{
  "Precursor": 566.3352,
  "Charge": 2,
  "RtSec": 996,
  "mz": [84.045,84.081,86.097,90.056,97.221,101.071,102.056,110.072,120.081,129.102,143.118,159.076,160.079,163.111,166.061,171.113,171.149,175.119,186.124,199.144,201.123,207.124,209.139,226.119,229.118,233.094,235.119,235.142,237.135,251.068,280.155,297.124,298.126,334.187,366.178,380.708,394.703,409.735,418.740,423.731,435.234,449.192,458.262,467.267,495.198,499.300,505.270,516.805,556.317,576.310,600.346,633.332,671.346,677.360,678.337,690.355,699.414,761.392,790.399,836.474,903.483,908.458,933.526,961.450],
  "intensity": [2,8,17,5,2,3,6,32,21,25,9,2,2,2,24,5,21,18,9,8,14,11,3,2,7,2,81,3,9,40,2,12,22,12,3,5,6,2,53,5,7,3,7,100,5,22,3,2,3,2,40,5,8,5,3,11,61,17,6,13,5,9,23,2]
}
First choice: VVPHVTPGAVR, probability 0.99
Molecular formula: C51H86N16O13
Theoretical neutral mass: 1130.6560 Da
Explained intensity: 63%
Cleavages seen: 7 of 10
Source protein: Fibronectin type III domain protein (MXAN_4796, Q1D315)
Residues: 111-121
Residues the ladder does not order: P7-V10
Peaks accounted for: y1 175.119; y5 499.300; y6 600.346; y7 699.414; y8 836.474; y8^2+ 418.740; y9 933.526; y9^2+ 467.267; y10^2+ 516.805; b2 199.144; y8-18^2+ 409.735; y9-18^2+ 458.262; a2 171.149; internal AV-28 143.118; internal AV 171.113; internal VT 201.123; internal PH-28 207.124; internal HV-28 209.139; internal PGA 226.119; internal PH 235.119; internal HV 237.135; internal VPH 334.187; internal PHVT 435.234; imm H 110.072

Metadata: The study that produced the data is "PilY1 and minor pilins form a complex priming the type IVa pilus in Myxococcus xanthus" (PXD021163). The sample was taken from Myxococcus xanthus DK 1622. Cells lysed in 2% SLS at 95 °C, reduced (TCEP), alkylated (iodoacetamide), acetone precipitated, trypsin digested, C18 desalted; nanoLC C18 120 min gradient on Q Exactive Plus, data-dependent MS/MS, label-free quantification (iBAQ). Recorded for this sample: strain: DK1622 derivative. Digestion protease: trypsin.